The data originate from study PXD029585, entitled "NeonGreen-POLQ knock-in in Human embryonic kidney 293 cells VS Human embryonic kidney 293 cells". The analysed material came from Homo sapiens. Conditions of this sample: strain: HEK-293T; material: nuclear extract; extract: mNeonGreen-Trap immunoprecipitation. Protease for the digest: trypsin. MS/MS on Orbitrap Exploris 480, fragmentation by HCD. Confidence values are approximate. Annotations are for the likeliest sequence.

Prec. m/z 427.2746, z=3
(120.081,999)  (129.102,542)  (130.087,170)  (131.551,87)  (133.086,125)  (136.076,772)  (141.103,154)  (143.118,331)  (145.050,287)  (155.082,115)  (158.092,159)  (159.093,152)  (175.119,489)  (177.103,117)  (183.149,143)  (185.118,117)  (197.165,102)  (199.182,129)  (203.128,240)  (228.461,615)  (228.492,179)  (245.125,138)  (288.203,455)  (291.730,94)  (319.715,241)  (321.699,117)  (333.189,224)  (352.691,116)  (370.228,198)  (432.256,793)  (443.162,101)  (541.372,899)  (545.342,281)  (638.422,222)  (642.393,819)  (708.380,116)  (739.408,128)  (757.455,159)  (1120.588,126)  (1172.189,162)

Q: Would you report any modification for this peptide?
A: No reportable modification.

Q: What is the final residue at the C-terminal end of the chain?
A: Residue: arginine (R).

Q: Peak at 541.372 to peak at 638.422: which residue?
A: For a gap of 97.050, the match is proline (P), with residue mass 97.053.

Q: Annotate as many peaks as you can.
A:
175.119 y1 +R
333.189 y3 +AS
432.256 y4 +V
545.342 y5 +I
642.393 y6 +P
321.699 y6^2
370.228 y7^2 +P
541.372 b5
638.422 b6 +P
319.715 b6^2
158.092 y1-17
245.125 y2-17

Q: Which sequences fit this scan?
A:
1. KTVVLPPIVASR (0.99)

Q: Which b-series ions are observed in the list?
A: b5 and b6.